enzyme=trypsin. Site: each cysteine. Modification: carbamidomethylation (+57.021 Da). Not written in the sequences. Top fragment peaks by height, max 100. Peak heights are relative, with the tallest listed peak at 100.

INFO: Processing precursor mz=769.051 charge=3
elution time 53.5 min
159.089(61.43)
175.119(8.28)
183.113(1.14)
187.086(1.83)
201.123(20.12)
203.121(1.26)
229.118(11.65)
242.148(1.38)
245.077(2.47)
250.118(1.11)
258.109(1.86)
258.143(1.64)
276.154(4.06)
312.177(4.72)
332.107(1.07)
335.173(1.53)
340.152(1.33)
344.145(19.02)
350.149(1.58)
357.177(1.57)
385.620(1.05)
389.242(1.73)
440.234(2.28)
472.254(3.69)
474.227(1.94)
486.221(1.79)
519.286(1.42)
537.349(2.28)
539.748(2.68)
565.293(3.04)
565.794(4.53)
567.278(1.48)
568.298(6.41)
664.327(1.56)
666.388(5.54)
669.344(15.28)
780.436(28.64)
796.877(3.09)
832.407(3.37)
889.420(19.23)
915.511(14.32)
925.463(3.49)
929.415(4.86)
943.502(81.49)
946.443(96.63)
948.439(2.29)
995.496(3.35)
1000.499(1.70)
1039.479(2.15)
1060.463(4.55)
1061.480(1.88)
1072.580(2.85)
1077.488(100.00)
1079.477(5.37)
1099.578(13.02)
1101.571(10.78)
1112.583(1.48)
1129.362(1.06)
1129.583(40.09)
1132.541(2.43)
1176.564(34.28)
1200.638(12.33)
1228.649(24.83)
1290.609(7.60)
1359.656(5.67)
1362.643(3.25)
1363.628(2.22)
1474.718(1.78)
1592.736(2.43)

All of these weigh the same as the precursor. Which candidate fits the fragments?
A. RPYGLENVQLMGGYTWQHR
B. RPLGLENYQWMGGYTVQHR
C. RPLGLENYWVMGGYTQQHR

The answer is RPLGLENYWVMGGYTQQHR, option C. b and y ions with a match: 4 for A, 9 for B and 20 for C.

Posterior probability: 0.99
Matched peaks: 175.12 = y1, 312.18 = y2, 335.17 = y5++, 350.15 = int YW, 357.18 = int LEN, 440.23 = y3, 472.25 = b8++, 537.35 = b5, 565.29 = b9++, 568.30 = y4, 666.39 = b6, 669.34 = y5, 780.44 = b7, 832.41 = y6, 889.42 = y7, 915.51 = a8, 929.42 = y8-NH3, 943.50 = b8, 946.44 = y8, 1060.46 = y9-NH3, 1077.49 = y9, 1129.58 = b9, 1176.56 = y10, 1228.65 = b10, 1362.64 = y11
Apparently also in the isolation window: VEDLQESDVGTHCGLFEIEK/3 at m/z 769.02, with 229.12 = b2, 276.15 = y2, 344.15 = b3, 389.24 = y3, 1132.54 = y9, 1290.61 = y11